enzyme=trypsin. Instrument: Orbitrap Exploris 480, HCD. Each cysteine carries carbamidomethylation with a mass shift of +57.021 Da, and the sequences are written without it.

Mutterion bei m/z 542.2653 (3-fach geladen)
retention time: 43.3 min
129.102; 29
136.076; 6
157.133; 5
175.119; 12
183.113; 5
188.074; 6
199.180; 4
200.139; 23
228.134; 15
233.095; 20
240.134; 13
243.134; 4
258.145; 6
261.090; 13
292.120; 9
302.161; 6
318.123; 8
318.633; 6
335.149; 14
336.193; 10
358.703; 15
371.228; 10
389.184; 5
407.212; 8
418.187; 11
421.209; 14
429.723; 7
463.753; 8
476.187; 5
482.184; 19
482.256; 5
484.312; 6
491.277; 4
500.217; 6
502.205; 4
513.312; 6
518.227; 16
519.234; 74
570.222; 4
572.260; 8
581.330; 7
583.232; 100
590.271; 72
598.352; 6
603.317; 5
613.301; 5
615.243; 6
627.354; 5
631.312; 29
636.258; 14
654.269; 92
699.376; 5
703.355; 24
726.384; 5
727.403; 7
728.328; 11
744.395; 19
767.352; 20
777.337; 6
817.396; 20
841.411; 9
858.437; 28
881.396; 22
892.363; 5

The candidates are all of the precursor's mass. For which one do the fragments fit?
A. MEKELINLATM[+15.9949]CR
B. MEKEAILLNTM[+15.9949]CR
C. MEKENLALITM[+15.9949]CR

Choice A, MEKELINLATM[+15.9949]CR. For the b and y ions, the match counts are 15 for A, 8 for B and 8 for C.

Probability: 99%
Fragment ions: y1 at 175.12 | internal IN-CO at 200.14 | internal IN at 228.13 | a2 at 233.10 | internal EK-H2O at 240.13 | internal EL at 243.13 | internal EK at 258.15 | b2 at 261.09 | y4^2 at 292.12 | y2-NH3 at 318.12 | y5-H2O^2 at 318.63 | y2 at 335.15 | internal KEL at 371.23 | b3 at 389.18 | y3-CH4SO at 418.19 | b7-NH3^2 at 421.21 | b7^2 at 429.72 | y3 at 482.18 | internal KELI at 484.31 | b4-H2O at 500.22 | b4 at 518.23 | y4-CH4SO at 519.23 | y4 at 583.23 | y5-CH4SO at 590.27 | a5 at 603.32 | b5-H2O at 613.30 | b5 at 631.31 | y5-H2O at 636.26 | y5 at 654.27 | y6-CH4SO at 703.36 | b6-H2O at 726.38 | b6 at 744.40 | y6 at 767.35 | y7-CH4SO at 817.40 | b7-NH3 at 841.41 | b7 at 858.44 | y7 at 881.40